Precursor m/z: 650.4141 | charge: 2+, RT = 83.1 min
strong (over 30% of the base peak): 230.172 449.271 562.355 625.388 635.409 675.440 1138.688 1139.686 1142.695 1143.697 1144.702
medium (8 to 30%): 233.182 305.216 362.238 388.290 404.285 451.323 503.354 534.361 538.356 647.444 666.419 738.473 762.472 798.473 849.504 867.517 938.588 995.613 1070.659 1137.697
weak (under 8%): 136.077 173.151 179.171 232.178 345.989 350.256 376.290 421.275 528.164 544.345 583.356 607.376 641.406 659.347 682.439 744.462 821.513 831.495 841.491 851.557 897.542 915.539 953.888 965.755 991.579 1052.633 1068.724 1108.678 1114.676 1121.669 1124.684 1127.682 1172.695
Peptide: [+304.2071]-GSILSSK[+304.2071] (80%); or [+304.2071]-GSLLSSK[+304.2071] (20%)
These differ only by I and L, which have the same mass.
Observed mass: 1298.814 Da
Peak labels for the leading candidate: 305.216 [cleaved tag]; 362.238 [b1+]; 421.275 [a2+]; 449.271 [b2+]; 451.323 [y1+]; 534.361 [a3+]; 538.356 [y2+]; 544.345 [b3-H2O+]; 562.355 [b3+]; 607.376 [y3-H2O+]; 625.388 [y3+]; 641.406 [prec-H2O++]; 647.444 [a4+]; 675.440 [b4+]; 738.473 [y4+]; 744.462 [b5-H2O+]; 762.472 [b5+]; 821.513 [a6+]; 831.495 [b6-H2O+]; 849.504 [b6+]; 851.557 [y5+]; 938.588 [y6+]

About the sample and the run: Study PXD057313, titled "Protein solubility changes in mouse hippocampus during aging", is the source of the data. The analysed material came from Mus musculus. Sample conditions: run type: fraction series; material: hippocampus; fraction: 11. Peptides were produced with trypsin as the protease. Fragmentation: HCD; instrument: Orbitrap Exploris 480.